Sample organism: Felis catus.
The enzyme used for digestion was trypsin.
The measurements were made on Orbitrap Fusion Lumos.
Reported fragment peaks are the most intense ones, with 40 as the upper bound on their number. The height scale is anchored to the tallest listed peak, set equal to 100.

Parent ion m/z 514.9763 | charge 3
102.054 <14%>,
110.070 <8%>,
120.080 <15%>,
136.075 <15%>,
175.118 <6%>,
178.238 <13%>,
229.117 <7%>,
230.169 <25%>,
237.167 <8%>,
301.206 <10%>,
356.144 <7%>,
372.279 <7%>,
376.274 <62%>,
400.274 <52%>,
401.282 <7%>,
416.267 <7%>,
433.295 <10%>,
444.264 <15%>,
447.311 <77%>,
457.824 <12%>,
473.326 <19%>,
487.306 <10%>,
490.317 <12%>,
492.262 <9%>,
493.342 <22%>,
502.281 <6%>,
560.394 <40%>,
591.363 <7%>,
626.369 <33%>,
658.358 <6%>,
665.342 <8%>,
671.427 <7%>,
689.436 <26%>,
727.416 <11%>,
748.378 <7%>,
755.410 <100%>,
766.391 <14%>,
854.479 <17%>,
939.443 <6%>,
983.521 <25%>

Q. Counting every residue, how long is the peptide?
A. Its length is 10 residues.

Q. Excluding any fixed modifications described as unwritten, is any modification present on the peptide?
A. Yes. Modification list: a TMT 6/10/11-plex tag on the N-terminus and a TMT 6/10/11-plex tag on K10.

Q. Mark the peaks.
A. 376.274 = y1 +K[TMT6plex], 447.311 = y2 +A, 560.394 = y3 +L, 689.436 = y4 +E, 301.206 = b1 +[TMT6plex]-A, 400.274 = b2 +V, 626.369 = b4 +PE, 755.410 = b5 +E, 854.479 = b6 +V, 983.521 = b7 +E, 671.427 = y4-18, 372.279 = a2, 727.416 = a5, 229.117 = int. EV, 356.144 = int. PEE, 102.054 = immonium E, 230.169 = intact tag

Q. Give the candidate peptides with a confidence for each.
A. [TMT6plex]-AVPEEVELAK[TMT6plex] [confident, 99%]

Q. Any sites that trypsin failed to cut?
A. No site was missed.

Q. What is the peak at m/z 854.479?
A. Assignment for m/z 854.479: b6, i.e. the first 6 residues (AVPEEV), charge 1+.